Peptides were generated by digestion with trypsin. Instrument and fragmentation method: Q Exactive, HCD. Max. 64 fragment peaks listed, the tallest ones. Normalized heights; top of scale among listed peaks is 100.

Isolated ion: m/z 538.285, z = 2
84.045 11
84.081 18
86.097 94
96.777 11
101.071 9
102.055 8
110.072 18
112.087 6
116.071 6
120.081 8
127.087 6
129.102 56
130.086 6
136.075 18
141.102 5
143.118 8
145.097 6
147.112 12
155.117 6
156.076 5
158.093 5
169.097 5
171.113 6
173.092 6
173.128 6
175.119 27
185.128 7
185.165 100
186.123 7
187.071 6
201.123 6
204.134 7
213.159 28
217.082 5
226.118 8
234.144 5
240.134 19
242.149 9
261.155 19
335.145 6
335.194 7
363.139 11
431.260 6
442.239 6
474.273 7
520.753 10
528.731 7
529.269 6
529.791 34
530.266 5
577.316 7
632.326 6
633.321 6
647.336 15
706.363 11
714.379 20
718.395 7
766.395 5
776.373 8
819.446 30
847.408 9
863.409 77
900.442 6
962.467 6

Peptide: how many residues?
A total of 10 residues.

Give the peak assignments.
147.11 (y1 +K), 261.16 (y2 +N), 431.26 (y4 +GL), 647.34 (y6 +SE), 776.37 (y7 +E), 863.41 (y8 +S), 213.16 (b2 +LV), 129.10 (y1-H2O), 130.09 (y1-NH3), 185.17 (a2), 143.12 (int(GL-CO)), 171.11 (int(GL)), 187.07 (int(EG)), 217.08 (int(SE)), 84.05 (immonium E-H2O), 84.08 (immonium K-NH3), 86.10 (immonium L/I), 102.06 (immonium E)

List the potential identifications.
LVSESEGLNK (almost certain, 99%)

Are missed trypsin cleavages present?
There are none.

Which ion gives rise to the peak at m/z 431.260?
That peak, m/z 431.260, is y4: the last 4 residues (GLNK), charge 1+.